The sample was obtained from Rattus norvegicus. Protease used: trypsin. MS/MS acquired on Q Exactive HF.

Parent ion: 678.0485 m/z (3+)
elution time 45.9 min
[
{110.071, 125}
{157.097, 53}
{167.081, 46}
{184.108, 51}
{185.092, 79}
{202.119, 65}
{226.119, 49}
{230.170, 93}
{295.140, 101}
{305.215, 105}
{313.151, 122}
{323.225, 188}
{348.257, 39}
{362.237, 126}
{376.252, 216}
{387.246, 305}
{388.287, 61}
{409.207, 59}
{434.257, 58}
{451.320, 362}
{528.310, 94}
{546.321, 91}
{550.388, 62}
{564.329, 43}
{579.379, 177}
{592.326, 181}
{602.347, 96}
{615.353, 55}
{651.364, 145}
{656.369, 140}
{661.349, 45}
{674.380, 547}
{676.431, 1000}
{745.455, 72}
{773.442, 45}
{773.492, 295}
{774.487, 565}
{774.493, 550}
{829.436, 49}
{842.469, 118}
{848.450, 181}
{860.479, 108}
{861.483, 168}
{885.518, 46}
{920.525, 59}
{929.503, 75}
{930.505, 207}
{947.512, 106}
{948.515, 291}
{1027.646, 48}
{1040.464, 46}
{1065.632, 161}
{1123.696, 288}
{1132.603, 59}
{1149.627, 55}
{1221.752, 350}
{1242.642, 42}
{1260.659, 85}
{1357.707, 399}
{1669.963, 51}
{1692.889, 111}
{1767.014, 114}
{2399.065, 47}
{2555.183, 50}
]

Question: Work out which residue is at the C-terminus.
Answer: It is lysine (K).

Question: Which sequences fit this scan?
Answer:
1. (+304.21)-GPSQVSSPSQPPQK(+304.21), probability 99%

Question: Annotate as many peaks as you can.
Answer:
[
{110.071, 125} [n/a]
{157.097, 53} [n/a]
{167.081, 46} [n/a]
{184.108, 51} [n/a]
{185.092, 79} [n/a]
{202.119, 65} [n/a]
{226.119, 49} [n/a]
{230.170, 93} [n/a]
{295.140, 101} [PSQ-H2O internal]
{305.215, 105} [whole tag]
{313.151, 122} [PSQ internal]
{323.225, 188} [n/a]
{348.257, 39} [n/a]
{362.237, 126} [b1]
{376.252, 216} [n/a]
{387.246, 305} [y4^2+]
{388.287, 61} [n/a]
{409.207, 59} [n/a]
{434.257, 58} [n/a]
{451.320, 362} [y1]
{528.310, 94} [b3-H2O]
{546.321, 91} [b3]
{550.388, 62} [n/a]
{564.329, 43} [n/a]
{579.379, 177} [y2]
{592.326, 181} [n/a]
{602.347, 96} [n/a]
{615.353, 55} [n/a]
{651.364, 145} [n/a]
{656.369, 140} [b4-H2O]
{661.349, 45} [n/a]
{674.380, 547} [b4]
{676.431, 1000} [y3]
{745.455, 72} [a5]
{773.442, 45} [b5]
{773.492, 295} [y4]
{774.487, 565} [n/a]
{774.493, 550} [n/a]
{829.436, 49} [n/a]
{842.469, 118} [b6-H2O]
{848.450, 181} [n/a]
{860.479, 108} [b6]
{861.483, 168} [n/a]
{885.518, 46} [n/a]
{920.525, 59} [n/a]
{929.503, 75} [b7-H2O]
{930.505, 207} [n/a]
{947.512, 106} [b7]
{948.515, 291} [n/a]
{1027.646, 48} [n/a]
{1040.464, 46} [n/a]
{1065.632, 161} [n/a]
{1123.696, 288} [n/a]
{1132.603, 59} [n/a]
{1149.627, 55} [n/a]
{1221.752, 350} [n/a]
{1242.642, 42} [n/a]
{1260.659, 85} [n/a]
{1357.707, 399} [n/a]
{1669.963, 51} [n/a]
{1692.889, 111} [n/a]
{1767.014, 114} [n/a]
{2399.065, 47} [n/a]
{2555.183, 50} [n/a]
]

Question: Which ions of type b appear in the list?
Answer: b1, b3, b4, b5, b6 and b7.